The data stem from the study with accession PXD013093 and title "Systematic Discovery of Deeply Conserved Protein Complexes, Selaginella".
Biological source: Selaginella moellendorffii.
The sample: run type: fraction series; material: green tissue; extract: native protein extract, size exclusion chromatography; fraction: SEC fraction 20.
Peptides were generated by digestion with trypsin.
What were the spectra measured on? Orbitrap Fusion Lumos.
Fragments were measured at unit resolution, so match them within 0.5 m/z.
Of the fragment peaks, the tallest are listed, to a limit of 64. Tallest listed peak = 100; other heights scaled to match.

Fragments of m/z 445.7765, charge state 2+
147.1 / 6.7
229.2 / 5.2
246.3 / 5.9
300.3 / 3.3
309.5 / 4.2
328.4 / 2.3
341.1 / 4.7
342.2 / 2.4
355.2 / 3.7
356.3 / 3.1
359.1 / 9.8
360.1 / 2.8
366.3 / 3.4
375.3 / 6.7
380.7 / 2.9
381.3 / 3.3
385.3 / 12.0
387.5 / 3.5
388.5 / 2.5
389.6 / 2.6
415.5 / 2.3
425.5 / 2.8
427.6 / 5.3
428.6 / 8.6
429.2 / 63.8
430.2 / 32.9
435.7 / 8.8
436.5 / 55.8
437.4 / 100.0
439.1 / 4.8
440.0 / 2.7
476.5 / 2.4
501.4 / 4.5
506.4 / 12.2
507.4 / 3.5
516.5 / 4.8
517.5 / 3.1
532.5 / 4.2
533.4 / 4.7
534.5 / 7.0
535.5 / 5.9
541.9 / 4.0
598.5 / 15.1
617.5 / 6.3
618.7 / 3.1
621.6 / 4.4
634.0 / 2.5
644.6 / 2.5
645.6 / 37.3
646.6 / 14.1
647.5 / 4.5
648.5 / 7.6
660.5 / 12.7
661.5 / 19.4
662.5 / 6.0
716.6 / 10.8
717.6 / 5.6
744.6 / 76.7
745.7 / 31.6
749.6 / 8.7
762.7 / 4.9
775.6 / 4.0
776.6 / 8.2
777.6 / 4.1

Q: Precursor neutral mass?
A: Taking the proton mass 1.00728 off the m/z and then multiplying by 2 gives 889.538 Da.

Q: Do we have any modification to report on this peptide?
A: The answer is no.

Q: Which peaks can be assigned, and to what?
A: 147.1 [y1 +K], 246.3 [y2 +V], 506.4 [y4 +FL], 621.6 [y5 +D], 385.3 [b3 +LRD], 532.5 [b4 +F], 645.6 [b5 +L], 744.6 [b6 +V], 716.6 [a6], 436.5 [prec-H2O++], 507.4 [y4 iso1], 646.6 [b5 iso1], 745.7 [b6 iso1]

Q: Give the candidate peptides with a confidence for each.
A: LRDFLVK
Reliability: 95%

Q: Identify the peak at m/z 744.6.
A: That's b6 at m/z 744.6, in other words the first 6 residues (LRDFLV), charge 1+.